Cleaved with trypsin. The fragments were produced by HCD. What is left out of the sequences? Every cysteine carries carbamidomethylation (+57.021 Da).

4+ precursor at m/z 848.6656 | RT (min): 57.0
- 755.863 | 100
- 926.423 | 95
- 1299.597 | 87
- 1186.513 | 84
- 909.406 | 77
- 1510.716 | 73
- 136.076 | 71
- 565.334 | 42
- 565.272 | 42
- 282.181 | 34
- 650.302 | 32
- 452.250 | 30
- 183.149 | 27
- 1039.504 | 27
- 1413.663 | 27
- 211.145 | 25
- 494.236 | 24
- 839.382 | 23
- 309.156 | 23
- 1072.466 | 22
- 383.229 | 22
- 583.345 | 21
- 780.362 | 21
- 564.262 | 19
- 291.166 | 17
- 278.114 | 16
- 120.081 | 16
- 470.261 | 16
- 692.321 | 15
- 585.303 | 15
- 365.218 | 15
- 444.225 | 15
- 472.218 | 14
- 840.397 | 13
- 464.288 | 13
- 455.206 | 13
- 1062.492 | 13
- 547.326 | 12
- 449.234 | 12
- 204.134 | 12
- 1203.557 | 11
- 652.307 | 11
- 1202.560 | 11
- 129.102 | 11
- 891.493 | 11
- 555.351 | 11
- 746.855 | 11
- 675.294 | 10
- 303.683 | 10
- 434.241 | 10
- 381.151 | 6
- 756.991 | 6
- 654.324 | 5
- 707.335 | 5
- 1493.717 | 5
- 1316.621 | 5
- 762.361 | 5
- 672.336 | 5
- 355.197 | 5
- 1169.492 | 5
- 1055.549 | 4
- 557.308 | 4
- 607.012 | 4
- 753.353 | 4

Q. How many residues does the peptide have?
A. Its length is 31 residues.

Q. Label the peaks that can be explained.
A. y2 at 204.134 | y3 at 291.166 | y5 at 449.234 | y6 at 564.262 | y7 at 692.321 | y8 at 839.382 | y9 at 926.423 | y10 at 1039.504 | y11 at 1202.560 | y12 at 1316.621 | y13 at 1413.663 | y13^2 at 707.335 | y14 at 1510.716 | y14^2 at 755.863 | b3 at 381.151 | b4 at 494.236 | b5 at 565.272 | b6 at 652.307 | b7 at 780.362 | b8 at 909.406 | b8^2 at 455.206 | b9 at 1072.466 | b10 at 1186.513 | b11 at 1299.597 | b11^2 at 650.302 | y1-H2O at 129.102 | y7-NH3 at 675.294 | b10-NH3 at 1169.492 | b13-NH3^2 at 746.855 | int. IP-CO at 183.149 | int. IP at 211.145 | int. YN at 278.114 | int. PIA at 282.181 | int. PPN at 309.156 | int. PIAT at 383.229 | int. PIATS at 470.261 | int. PPNY at 472.218 | int. PIATSL at 583.345 | int. PPNYL at 585.303 | int. PPNYLS at 672.336 | imm(F) at 120.081 | imm(Y) at 136.076 | y11 isotope at 1203.557

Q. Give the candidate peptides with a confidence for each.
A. HDQIASQEYNIPIATSLPPNYLSFQDSASGK
Confidence: secure
Alternatives: none

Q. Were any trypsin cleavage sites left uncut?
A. There are none.

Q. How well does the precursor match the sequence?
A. Calc. m/z 848.6665, error -1.0 ppm.